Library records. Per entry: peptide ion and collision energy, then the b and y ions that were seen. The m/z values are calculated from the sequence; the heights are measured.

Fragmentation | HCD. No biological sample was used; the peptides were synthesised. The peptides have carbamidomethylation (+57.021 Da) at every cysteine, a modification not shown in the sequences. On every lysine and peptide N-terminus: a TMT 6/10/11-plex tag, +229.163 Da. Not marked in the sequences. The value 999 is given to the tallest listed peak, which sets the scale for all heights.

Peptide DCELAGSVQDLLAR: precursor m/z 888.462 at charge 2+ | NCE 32
[175.119] 400 y1
[246.156] 80 y2
[345.197] 380 b1
[359.240] 70 y3
[472.324] 999 y4
[505.228] 130 b2
[587.351] 60 y5
[634.270] 450 b3
[715.410] 70 y6
[747.354] 410 b4
[814.478] 50 y7
[818.392] 410 b5
[875.413] 160 b6
[901.510] 70 y8
[958.532] 310 y9
[962.445] 230 b7
[1029.569] 330 y10
[1061.513] 160 b8
[1142.653] 230 y11
[1189.572] 70 b9
[1271.695] 70 y12
[1304.599] 529 b10
[1417.683] 100 b11
[1431.726] 210 y13
[1530.767] 80 b12
[1601.804] 100 b13

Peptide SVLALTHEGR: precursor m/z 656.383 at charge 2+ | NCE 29
[175.119] 639 y1
[232.140] 999 y2
[317.202] 440 b1
[416.271] 360 b2
[476.295] 170 b7++
[529.355] 629 b3
[540.816] 370 b8++
[600.392] 460 b4
[712.374] 310 y6
[713.476] 300 b5
[783.411] 300 y7
[814.524] 240 b6
[896.495] 370 y8
[1080.625] 500 b8
[1137.646] 220 b9

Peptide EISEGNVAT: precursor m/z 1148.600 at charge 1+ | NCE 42
[359.213] 999 b1
[472.297] 320 b2
[559.329] 220 b3
[688.371] 180 b4
[745.393] 210 b5
[859.436] 230 b6
[958.504] 10 b7

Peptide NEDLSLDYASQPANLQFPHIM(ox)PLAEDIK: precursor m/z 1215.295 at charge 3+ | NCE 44
[344.213] 230 b1
[376.276] 539 y1
[473.256] 180 b2
[489.360] 569 y2
[588.283] 999 b3
[604.387] 130 y3
[701.367] 380 b4
[733.429] 100 y4
[788.399] 380 b5
[804.466] 120 y5
[901.483] 140 b6
[917.551] 30 y6
[1014.603] 220 y7
[1016.510] 769 b7
[1179.573] 150 b8
[1250.610] 120 b9
[1337.642] 70 b10
[1465.701] 50 b11

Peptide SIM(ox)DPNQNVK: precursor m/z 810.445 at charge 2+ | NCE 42
[317.202] 944 b1
[376.276] 944 y1
[430.286] 509 b2
[475.344] 345 y2
[577.322] 73 b3
[589.387] 345 y3
[692.349] 236 b4
[717.446] 200 y4
[831.489] 109 y5
[903.444] 36 b6
[928.541] 999 y6
[1043.568] 91 y7
[1145.546] 18 b8

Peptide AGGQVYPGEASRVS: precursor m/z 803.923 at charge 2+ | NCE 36
[205.118] 60 y2
[301.207] 569 b1
[358.229] 210 b2
[361.219] 60 y3
[415.250] 220 b3
[448.251] 70 y4
[519.289] 490 y5
[543.309] 729 b4
[642.377] 909 b5
[648.331] 30 y6
[701.867] 999 b12++
[705.353] 50 y7
[751.402] 230 b13++
[802.405] 599 y8
[805.441] 999 b6
[959.515] 40 b8
[965.469] 240 y9
[1064.537] 110 y10
[1088.557] 140 b9
[1159.594] 30 b10
[1192.596] 30 y11
[1246.627] 10 b11
[1249.617] 30 y12
[1306.639] 100 y13

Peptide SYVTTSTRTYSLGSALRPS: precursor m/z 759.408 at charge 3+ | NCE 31
[203.103] 999 y2
[317.202] 233 b1
[359.204] 100 y3
[480.266] 200 b2
[543.325] 133 y5
[563.309] 632 b8++
[579.334] 333 b3
[613.833] 133 b9++
[630.357] 233 y6
[654.357] 100 y12++
[680.382] 300 b4
[687.378] 699 y7
[704.881] 100 y13++
[738.880] 166 b11++
[748.397] 100 y14++
[781.429] 266 b5
[795.422] 166 b12++
[798.921] 100 y15++
[800.462] 300 y8
[823.933] 166 b13++
[849.444] 266 y16++
[867.449] 333 b14++
[868.461] 166 b6
[887.495] 366 y9
[898.979] 133 y17++
[902.968] 533 b15++
[959.510] 233 b16++
[980.510] 266 y18++
[1037.560] 100 b17++
[1050.558] 200 y10
[1151.605] 200 y11